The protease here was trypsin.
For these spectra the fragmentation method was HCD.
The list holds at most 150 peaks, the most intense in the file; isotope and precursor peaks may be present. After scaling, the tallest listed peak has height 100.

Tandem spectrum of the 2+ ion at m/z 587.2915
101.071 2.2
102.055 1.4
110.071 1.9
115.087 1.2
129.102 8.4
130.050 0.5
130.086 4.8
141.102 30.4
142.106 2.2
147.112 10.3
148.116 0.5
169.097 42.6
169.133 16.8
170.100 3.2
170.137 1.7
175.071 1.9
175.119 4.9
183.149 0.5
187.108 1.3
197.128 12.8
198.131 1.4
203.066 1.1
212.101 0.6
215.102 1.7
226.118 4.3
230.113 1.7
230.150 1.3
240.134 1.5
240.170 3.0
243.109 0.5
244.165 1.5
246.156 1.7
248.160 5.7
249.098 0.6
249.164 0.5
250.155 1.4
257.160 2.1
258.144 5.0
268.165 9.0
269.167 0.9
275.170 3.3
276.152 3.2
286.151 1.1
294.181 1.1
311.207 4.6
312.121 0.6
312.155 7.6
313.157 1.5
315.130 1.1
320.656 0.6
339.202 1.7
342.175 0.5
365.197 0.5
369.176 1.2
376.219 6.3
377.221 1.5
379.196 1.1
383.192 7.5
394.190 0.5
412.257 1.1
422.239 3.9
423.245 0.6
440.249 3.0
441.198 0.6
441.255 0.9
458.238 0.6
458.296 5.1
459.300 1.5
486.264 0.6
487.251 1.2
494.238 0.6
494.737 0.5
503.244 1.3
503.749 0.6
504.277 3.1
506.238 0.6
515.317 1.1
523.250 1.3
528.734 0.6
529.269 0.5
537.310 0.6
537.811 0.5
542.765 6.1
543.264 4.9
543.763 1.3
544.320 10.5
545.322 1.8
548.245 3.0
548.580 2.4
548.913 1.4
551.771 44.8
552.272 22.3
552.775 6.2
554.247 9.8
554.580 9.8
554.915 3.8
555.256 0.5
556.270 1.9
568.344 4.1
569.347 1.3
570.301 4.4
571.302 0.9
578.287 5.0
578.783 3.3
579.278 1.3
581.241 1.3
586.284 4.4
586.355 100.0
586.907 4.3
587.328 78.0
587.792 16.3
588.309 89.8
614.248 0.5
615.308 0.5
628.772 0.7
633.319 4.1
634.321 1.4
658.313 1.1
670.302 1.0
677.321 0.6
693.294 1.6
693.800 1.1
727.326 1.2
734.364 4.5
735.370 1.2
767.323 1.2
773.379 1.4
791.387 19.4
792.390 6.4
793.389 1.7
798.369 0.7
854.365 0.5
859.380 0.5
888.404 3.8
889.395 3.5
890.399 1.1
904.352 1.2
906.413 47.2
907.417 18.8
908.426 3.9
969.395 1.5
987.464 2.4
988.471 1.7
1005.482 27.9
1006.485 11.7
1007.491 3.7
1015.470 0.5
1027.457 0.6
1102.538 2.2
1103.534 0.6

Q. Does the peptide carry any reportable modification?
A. Affirmative: deamidation on N4.

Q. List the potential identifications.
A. APVN[+0.9840]GTEQTQK - 99%

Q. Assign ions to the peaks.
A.
- 147.112: y1
- 275.170: y2
- 376.219: y3
- 504.277: y4
- 633.319: y5
- 734.364: y6
- 791.387: y7
- 906.413: y8
- 1005.482: y9
- 503.244: y9 2+
- 1102.538: y10
- 551.771: y10 2+
- 169.097: b2
- 268.165: b3
- 383.192: b4
- 670.302: b7
- 129.102: y1-H2O
- 130.086: y1-NH3
- 257.160: y2-H2O
- 258.144: y2-NH3
- 486.264: y4-H2O
- 487.251: y4-NH3
- 615.308: y5-H2O
- 773.379: y7-H2O
- 888.404: y8-H2O
- 889.395: y8-NH3
- 987.464: y9-H2O
- 494.238: y9-H2O 2+
- 542.765: y10-H2O 2+
- 250.155: b3-H2O
- 523.250: b6-H2O
- 141.102: a2
- 240.170: a3
- 578.287: precursor-H2O 2+
- 169.133: internal-PV-CO
- 187.108: internal-VN[+0.9840]-CO
- 197.128: internal-PV
- 212.101: internal-QT-H2O
- 215.102: internal-VN[+0.9840]
- 230.113: internal-QT
- 312.155: internal-PVN[+0.9840]
- 369.176: internal-PVN[+0.9840]G
- 101.071: Q immonium
- 102.055: E immonium
- 142.106: a2 isotope
- 148.116: y1 isotope
- 170.100: b2 isotope
- 170.137: internal-PV-CO isotope
- 198.131: internal-PV isotope
- 269.167: b3 isotope
- 313.157: internal-PVN[+0.9840] isotope
- 377.221: y3 isotope
- 494.737: y9-H2O 2+ isotope
- 503.749: y9 2+ isotope
- 543.264: y10-H2O 2+ isotope
- 543.763: y10-H2O 2+ 2nd isotope
- 552.272: y10 2+ isotope
- 552.775: y10 2+ 2nd isotope
- 578.783: precursor-H2O 2+ isotope
- 634.321: y5 isotope
- 735.370: y6 isotope
- 792.390: y7 isotope
- 793.389: y7 2nd isotope
- 890.399: y8-NH3 isotope
- 907.417: y8 isotope
- 908.426: y8 2nd isotope
- 988.471: y9-H2O isotope
- 1006.485: y9 isotope
- 1007.491: y9 2nd isotope
- 1103.534: y10 isotope

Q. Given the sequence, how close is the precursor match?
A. The mass error is +0.9 ppm, as the calculated m/z is 587.2909.

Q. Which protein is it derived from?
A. Tight junction protein 1 (TJP1, Q07157), residues 1508 to 1518.

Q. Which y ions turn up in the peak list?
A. y1, y2, y3, y4, y5, y6, y7, y8, y9 and y10.

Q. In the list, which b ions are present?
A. b2, b3, b4 and b7.